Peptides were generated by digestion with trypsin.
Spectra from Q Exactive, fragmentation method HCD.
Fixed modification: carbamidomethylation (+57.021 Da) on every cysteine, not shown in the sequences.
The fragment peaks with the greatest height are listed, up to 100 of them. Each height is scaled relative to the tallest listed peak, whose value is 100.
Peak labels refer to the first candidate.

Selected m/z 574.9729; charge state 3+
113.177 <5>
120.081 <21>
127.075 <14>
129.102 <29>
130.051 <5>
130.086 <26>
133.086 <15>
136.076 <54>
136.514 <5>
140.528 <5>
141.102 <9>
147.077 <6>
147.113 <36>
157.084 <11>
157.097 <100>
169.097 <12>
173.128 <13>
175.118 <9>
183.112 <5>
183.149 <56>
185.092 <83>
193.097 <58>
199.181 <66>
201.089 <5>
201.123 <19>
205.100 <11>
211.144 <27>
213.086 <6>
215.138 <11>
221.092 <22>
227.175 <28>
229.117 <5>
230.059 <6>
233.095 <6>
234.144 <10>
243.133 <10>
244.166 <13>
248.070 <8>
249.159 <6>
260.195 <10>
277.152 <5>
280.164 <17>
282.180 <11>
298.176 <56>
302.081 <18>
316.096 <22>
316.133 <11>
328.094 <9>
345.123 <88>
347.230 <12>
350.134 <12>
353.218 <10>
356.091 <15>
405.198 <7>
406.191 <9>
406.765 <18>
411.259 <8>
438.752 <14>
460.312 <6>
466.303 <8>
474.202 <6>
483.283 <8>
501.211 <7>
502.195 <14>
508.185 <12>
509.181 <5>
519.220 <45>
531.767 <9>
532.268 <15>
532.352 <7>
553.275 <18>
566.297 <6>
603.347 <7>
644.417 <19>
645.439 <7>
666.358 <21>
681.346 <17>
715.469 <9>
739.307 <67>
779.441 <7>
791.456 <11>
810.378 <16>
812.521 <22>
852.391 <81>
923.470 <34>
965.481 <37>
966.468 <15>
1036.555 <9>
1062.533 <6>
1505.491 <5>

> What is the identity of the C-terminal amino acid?
Residue: lysine (K).

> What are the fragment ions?
y1 +K (147.11); y2 +S (234.14); y3 +L (347.23); y4 +L (460.31); y7 +ALA (715.47); y8 +P (812.52); y8(2+) (406.77); b2 +GY (221.09); b3 +E (350.13); y1-H2O (129.10); y1-NH3 (130.09); a2 (193.10); imm(Y) (136.08)

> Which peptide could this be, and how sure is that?
- GYEVTMTEPALALLSK 0.99

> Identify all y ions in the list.
y1, y2, y3, y4, y7 and y8.

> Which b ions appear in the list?
b2 and b3.